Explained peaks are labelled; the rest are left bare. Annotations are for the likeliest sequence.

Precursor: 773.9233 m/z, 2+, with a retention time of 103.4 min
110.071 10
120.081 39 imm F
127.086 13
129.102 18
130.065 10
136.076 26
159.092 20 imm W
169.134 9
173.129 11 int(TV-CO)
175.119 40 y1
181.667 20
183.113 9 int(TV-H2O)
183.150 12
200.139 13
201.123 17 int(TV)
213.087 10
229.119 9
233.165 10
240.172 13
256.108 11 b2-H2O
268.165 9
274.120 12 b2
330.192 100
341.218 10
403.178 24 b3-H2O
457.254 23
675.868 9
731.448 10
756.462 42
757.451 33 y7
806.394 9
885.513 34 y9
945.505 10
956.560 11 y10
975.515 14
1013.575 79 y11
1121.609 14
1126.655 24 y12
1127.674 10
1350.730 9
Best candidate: WSFIGAGAPTALTVR - 99%
Elemental formula: C72H111N19O19
Monoisotopic mass: 1545.8304 Da
Mass error: +1.1 ppm
Cleavages seen: 7 of 14
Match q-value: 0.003
Neutral mass: 1545.832 Da
Order taken from the database: W1-S2, G7-A8, P9-V14

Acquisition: The sample was taken from Mycobacterium tuberculosis H37Rv. Peptides were generated by digestion with trypsin. MS used: Orbitrap Eclipse.